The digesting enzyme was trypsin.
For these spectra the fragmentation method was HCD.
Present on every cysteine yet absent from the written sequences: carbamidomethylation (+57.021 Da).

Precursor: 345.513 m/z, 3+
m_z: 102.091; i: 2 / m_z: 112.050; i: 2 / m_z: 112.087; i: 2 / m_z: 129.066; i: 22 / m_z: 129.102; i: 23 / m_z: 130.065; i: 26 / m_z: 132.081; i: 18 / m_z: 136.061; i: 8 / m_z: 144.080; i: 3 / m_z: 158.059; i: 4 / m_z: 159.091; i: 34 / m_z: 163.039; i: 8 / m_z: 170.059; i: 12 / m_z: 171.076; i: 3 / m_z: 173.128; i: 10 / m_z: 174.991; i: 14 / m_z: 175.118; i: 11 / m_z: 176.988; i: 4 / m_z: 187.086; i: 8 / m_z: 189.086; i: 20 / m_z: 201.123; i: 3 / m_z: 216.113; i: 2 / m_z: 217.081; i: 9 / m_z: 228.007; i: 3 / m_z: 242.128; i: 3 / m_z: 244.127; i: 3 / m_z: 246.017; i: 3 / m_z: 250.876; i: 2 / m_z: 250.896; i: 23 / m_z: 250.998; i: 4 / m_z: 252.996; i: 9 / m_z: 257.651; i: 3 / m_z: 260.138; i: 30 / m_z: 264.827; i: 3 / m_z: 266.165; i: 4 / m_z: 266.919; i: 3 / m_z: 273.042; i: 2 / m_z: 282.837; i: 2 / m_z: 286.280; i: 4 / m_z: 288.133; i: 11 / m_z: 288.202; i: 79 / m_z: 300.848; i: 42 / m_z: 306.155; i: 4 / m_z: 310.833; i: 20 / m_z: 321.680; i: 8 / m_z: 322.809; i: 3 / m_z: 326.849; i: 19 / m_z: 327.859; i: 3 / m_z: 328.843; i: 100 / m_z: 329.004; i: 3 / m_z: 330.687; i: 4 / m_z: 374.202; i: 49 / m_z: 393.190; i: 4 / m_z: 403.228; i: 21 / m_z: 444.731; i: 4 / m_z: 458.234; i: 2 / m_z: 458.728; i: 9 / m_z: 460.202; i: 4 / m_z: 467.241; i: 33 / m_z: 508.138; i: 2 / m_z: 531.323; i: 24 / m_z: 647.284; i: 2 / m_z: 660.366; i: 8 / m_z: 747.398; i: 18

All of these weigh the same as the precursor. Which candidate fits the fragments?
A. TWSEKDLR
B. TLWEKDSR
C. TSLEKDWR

Candidate A. Counting the matched b and y ions gives 11 for A, 2 for B and 3 for C.

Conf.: confident
Marked peaks:
m/z 112.087: immonium R-NH3
m/z 159.091: immonium W
m/z 175.118: y1
m/z 189.086: internal-SE-CO
m/z 217.081: internal-SE
m/z 244.127: internal-KD
m/z 257.651: y4-NH3++
m/z 260.138: a2
m/z 266.165: y4++
m/z 288.133: b2
m/z 288.202: y2
m/z 321.680: y5-H2O++
m/z 330.687: y5++
m/z 374.202: y6++
m/z 403.228: y3
m/z 458.234: y7-H2O++
m/z 458.728: y7-NH3++
m/z 460.202: internal-SEKD
m/z 467.241: y7++
m/z 531.323: y4
m/z 660.366: y5
m/z 747.398: y6